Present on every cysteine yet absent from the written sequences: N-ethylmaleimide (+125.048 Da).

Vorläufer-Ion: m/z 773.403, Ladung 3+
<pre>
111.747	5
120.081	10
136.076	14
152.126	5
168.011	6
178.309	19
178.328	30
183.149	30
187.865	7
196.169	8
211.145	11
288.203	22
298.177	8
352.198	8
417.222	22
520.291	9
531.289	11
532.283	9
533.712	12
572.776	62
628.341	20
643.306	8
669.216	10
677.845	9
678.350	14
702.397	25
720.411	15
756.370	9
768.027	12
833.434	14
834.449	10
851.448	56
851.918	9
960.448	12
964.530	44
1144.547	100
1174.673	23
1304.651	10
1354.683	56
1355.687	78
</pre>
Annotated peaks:
183.149	LP-CO internal
211.145	LP internal
288.203	y2
298.177	IPS internal
352.198	b3
417.222	b8-H2O 2+
520.291	b5
531.289	y4
572.776	y10 2+
628.341	y5
677.845	y12 2+
678.350	y12 2+ iso1
702.397	b7-H2O
720.411	b7
833.434	b8-H2O
851.448	b8
960.448	y8
964.530	b9
1144.547	y10
1174.673	b11
1354.683	y12
1355.687	y12 iso1
First choice: HTLPAISMIPIPSSNMPQDLR
How sure: 99%
Theoretical neutral mass: 2317.1923 Da
Intensity explained: 77%
Bond coverage: 10 of 20
Neutral mass: 2317.187 Da

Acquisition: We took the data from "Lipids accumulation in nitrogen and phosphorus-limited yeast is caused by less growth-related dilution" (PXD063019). Organisms in this study: Yarrowia lipolytica and Rhodotorula toruloides. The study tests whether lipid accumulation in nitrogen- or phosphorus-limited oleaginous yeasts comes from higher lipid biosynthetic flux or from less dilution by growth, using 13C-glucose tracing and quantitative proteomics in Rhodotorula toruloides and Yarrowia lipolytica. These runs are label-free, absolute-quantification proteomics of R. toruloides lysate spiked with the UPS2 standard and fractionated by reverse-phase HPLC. Sample details: strain: IFO0880; material: cells; method: label-free data-dependent acquisition, Orbitrap Fusion Lumos. The proteins were cleaved with trypsin. MS/MS fragmentation: HCD.